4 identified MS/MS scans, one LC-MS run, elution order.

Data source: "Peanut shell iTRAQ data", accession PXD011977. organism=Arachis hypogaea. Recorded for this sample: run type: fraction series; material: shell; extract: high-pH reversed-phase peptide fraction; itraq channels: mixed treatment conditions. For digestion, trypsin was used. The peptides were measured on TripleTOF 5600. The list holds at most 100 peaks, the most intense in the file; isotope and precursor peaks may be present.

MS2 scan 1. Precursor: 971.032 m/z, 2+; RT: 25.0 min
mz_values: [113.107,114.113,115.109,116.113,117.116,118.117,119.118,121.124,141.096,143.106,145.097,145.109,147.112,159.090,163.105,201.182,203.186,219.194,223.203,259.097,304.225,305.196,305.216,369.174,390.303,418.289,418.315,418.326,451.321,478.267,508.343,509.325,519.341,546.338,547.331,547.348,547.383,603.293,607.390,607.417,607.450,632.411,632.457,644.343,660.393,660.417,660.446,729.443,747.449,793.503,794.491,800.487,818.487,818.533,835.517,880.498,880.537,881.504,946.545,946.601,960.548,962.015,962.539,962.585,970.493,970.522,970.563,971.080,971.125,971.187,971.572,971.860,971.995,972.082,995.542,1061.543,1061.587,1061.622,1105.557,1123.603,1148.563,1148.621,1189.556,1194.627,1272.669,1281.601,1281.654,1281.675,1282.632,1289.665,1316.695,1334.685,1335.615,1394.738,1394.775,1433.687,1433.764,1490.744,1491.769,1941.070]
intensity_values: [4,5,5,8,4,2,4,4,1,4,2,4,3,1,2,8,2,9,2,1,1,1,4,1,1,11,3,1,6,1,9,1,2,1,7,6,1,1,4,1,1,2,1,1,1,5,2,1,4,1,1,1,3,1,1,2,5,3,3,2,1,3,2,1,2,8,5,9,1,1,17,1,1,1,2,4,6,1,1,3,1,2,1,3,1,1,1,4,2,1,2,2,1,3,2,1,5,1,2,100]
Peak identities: y1 +K(itraq8) (451.321), y2 +G (508.343), y3 +V (607.417), y4 +W (793.503), y5 +S (880.537), y6 +N(deam) (995.542), y7 +Q (1123.603), y8 +A (1194.627), y9 +S (1281.675), y10 +I (1394.775), b1 +(itraq8)-I (418.289), b2 +E (547.331), b3 +I (660.417), b4 +S (747.449), b5 +A (818.487), b6 +Q (946.545), b7 +N(deam) (1061.587), b8 +S (1148.621), b9 +W (1334.685), b10 +V (1433.764), b11 +G (1490.744), y7-H2O (1105.557), b4-H2O (729.443), b5-H2O (800.487), b9-H2O (1316.695), a1 (390.303), a2 (519.341), a3 (632.411), p-H2O²⁺ (962.015), p-NH3²⁺ (962.539), p (1941.070), W immonium (159.090), tag ion (305.216), reporter (113.107), reporter (114.113), reporter (115.109), reporter (116.113), reporter (117.116), reporter (118.117), reporter (119.118), b11 13C (1491.769)
First choice: (itraq8)-IEISAQN(deam)SWVGK(itraq8)
Reliability: 99%
Modified residues: an iTRAQ 8-plex tag on the N-terminus, deamidation on N7 and an iTRAQ 8-plex tag on K12 | Backbone bonds with an ion: 11 of 11 | Observed mass: 1940.049 Da

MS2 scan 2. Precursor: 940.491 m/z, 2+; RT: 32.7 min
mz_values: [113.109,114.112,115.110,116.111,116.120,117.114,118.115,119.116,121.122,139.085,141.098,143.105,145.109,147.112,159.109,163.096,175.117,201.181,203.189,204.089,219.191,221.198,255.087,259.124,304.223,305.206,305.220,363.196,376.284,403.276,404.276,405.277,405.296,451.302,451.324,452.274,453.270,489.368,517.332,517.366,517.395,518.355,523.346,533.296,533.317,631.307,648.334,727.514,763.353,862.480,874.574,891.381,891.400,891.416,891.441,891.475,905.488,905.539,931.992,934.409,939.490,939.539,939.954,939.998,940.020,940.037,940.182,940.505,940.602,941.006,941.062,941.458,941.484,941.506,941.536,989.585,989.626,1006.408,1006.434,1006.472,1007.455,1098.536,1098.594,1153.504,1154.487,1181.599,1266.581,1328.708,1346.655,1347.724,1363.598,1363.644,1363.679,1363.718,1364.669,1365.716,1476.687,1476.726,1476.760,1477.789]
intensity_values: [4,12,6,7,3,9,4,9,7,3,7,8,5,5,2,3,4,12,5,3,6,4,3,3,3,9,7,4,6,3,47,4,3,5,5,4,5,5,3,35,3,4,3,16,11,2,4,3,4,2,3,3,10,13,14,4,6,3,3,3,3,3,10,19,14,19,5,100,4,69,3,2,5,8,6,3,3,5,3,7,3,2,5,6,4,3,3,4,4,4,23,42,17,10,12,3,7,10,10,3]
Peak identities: y1 +R (175.117), y3 +ST (363.196), y5 +AV (533.296), y6 +D (648.334), y8 +EN (891.416), y9 +N(deam) (1006.434), y10 +F (1153.504), y11 +I (1266.581), y12 +P (1363.644), y13 +I (1476.726), b1 +(itraq8)-V (404.276), b2 +I (517.366), b4 +PI (727.514), b5 +F (874.574), b6 +N(deam) (989.585), b9 +END (1347.724), y6-NH3 (631.307), y12-NH3 (1346.655), a1 (376.284), a2 (489.368), p-NH3²⁺ (931.992), p²⁺ (940.505), tag ion (305.206), reporter (113.109), reporter (114.112), reporter (115.110), reporter (116.111), reporter (116.120), reporter (117.114), reporter (118.115), reporter (119.116), reporter (121.122), b1 13C (405.277), p²⁺ 13C (941.006), y12 13C (1364.669)
First choice: (itraq8)-VIPIFN(deam)ENDAVSTR
Reliability: 95%
Other candidates: (itraq8)-VIPIFNEN(deam)DAVSTR (5%)
Localization is not certain.
Modified residues: an iTRAQ 8-plex tag on the N-terminus and deamidation on N6 | Backbone bonds with an ion: 10 of 13 | Observed mass: 1878.967 Da

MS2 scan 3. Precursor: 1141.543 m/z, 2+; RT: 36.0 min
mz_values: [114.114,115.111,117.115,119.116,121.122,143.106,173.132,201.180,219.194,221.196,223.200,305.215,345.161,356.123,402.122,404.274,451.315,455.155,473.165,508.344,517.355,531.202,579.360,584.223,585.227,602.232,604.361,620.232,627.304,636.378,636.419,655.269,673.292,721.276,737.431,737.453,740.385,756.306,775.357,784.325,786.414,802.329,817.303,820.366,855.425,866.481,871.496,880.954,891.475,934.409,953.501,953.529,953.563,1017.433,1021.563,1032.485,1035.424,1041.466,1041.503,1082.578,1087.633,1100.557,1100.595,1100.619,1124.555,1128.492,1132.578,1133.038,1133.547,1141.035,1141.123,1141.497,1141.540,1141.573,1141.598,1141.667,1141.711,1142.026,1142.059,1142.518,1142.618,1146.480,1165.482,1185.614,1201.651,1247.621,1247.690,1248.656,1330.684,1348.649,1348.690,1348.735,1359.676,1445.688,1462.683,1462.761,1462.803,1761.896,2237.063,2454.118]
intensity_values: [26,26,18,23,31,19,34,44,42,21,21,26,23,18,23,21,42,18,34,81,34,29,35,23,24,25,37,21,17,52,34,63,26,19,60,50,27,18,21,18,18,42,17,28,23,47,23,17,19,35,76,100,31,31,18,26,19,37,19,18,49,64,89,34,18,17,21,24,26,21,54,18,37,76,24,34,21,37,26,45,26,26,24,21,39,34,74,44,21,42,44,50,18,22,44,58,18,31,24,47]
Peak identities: y1 +K(itraq8) (451.315), y2 +G (508.344), y3 +A (579.360), y4 +G (636.378), y5 +T (737.453), y6 +E (866.481), y7 +S (953.529), y8 +F (1100.595), y9 +F (1247.690), y10 +T (1348.690), y11 +N (1462.761), y18²⁺ (1041.503), b7 (602.232), b8 +A (673.292), b9 +F (820.366), b10 +N (934.409), b11 +T (1035.424), y8-H2O (1082.578), y10-H2O (1330.684), y11-NH3 (1445.688), y18-H2O²⁺ (1032.485), b7-H2O (584.223), b8-H2O (655.269), b9-H2O (802.329), b11-H2O (1017.433), b12-NH3 (1165.482), a2 (173.132), p-H2O²⁺ (1132.578), p-NH3²⁺ (1133.038), p²⁺ (1141.573), tag ion (305.215), reporter (114.114), reporter (115.111), reporter (117.115), reporter (119.116), reporter (121.122), p-NH3²⁺ 13C (1133.547)
First choice: TVGGGDDAFNTFFSETGAGK(itraq8)
Reliability: 99%
Modified residues: an iTRAQ 8-plex tag on K20 | Backbone bonds with an ion: 14 of 19 | Observed mass: 2281.071 Da

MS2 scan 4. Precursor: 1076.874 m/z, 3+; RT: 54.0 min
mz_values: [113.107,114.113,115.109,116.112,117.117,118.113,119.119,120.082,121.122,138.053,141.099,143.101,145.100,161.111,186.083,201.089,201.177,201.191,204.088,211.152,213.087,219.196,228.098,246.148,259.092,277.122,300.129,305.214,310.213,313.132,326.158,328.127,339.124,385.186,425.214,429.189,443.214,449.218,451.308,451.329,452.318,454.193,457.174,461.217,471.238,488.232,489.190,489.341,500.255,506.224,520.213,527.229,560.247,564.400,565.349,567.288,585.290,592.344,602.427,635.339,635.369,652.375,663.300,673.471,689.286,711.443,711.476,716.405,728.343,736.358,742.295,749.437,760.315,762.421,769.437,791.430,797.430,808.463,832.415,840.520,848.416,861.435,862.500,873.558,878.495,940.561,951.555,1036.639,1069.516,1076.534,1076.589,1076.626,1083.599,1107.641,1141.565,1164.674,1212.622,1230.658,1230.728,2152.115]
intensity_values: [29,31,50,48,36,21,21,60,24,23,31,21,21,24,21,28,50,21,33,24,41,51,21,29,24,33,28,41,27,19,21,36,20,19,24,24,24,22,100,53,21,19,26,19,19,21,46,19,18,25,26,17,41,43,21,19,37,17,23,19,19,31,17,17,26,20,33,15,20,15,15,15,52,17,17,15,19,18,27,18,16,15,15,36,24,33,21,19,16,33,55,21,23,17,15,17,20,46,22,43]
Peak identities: y1 +K(itraq8) (451.308), y2 +I (564.400), y3 +F (711.476), y4 +E (840.520), y6 +DQ (1083.599), y7 +F (1230.658), b5 (488.232), b6 +P (585.290), b8 +LV (797.430), b11 +GNT (1069.516), y5-NH3 (951.555), y7-H2O (1212.622), b3-H2O (228.098), b6-H2O (567.288), a8 (769.437), tag ion (305.214), reporter (113.107), reporter (114.113), reporter (115.109), reporter (116.112), reporter (117.117), reporter (118.113), reporter (119.119), reporter (121.122), y1 13C (452.318)
First choice: ASSELPLVGNTAPDFEAEAVFDQEFIK(itraq8)
Reliability: 90%
Modified residues: an iTRAQ 8-plex tag on K27 | Backbone bonds with an ion: 10 of 26 | Observed mass: 3227.600 Da